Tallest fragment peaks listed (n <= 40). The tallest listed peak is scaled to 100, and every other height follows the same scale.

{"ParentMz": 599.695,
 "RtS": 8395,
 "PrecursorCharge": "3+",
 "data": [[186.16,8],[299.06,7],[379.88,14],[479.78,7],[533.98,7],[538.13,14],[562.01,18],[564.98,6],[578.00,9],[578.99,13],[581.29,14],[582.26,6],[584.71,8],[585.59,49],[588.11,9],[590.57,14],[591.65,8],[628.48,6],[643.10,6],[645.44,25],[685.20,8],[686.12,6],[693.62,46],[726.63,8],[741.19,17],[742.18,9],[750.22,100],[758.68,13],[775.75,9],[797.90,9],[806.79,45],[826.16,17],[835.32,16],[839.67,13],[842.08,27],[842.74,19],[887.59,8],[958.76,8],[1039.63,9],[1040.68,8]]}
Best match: [Carbamyl]-AALITRGLAEIARLGTK, probable, 85% or something else, unlikely, 15%
PTMs: carbamylation on the N-terminus
Share of listed intensity explained: 67%
Backbone bonds with an ion: 13 of 16
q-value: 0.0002
From protein: Glycerol-3-phosphate dehydrogenase [NAD(P)+] (gpsA, P46919)
Residues: 213-229
Species: Bacillus subtilis
Observed mass: 1796.063 Da
Order not fixed by the main ion series: A12-G15
Ions assigned:
645.44 → y6
758.68 → y7
379.88 → y7(2+)
887.59 → y8
958.76 → y9
479.78 → y9(2+)
564.98 → y11(2+)
643.10 → y12(2+)
693.62 → y13(2+)
750.22 → y14(2+)
806.79 → y15(2+)
538.13 → y15(3+)
842.08 → y16(2+)
562.01 → y16(3+)
186.16 → b2
299.06 → b3
726.63 → b7
839.67 → b8
1039.63 → b10
775.75 → b15(2+)
826.16 → b16(2+)
628.48 → y6-17
741.19 → y14-18(2+)

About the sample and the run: Origin (species): Bacillus subtilis subsp. subtilis str. 168. Proteins were proteolysed with trypsin. Peptides were fragmented with CID. Fragment masses are of low resolution, good to about 0.5 m/z.